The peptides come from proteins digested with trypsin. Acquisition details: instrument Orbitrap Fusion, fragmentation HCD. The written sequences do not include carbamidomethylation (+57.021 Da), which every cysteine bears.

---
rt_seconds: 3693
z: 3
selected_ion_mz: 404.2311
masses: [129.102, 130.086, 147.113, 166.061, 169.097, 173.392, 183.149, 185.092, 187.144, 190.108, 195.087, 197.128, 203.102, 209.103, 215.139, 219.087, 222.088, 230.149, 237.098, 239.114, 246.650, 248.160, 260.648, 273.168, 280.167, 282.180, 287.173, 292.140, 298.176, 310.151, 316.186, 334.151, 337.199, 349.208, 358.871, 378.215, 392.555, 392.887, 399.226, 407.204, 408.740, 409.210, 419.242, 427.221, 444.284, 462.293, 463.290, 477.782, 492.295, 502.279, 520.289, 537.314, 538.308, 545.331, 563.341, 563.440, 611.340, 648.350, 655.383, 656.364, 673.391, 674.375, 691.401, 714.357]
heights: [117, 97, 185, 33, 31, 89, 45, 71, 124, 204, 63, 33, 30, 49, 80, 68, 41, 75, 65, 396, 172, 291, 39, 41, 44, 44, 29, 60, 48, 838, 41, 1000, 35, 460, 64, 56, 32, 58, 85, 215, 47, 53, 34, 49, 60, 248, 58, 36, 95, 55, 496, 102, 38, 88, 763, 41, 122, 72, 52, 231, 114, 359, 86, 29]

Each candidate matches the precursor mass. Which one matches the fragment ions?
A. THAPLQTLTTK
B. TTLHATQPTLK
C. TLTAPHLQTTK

(A)

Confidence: secure, 99%
Interpreted peaks: 129.102 y1-H2O, 130.086 y1-NH3, 147.113 y1, 169.097 int(AP), 185.092 int(TT-H2O), 187.144 int(TL-CO), 197.128 int(TL-H2O), 203.102 int(TT), 209.103 int(HA), 215.139 int(TL), 230.149 y2-H2O, 239.114 b2, 248.160 y2, 260.648 b5^2, 273.168 y5-H2O^2, 282.180 int(APL), 292.140 b3-H2O, 298.176 int(TLT-H2O), 310.151 b3, 316.186 int(TLT), 337.199 y6-H2O^2, 349.208 y3, 407.204 b4, 419.242 int(HAPL), 444.284 y4-H2O, 462.293 y4, 477.782 y9-H2O^2, 492.295 a5, 502.279 b5-H2O, 520.289 b5, 545.331 y5-H2O, 563.341 y5, 648.350 b6, 673.391 y6-H2O, 674.375 y6-NH3, 691.401 y6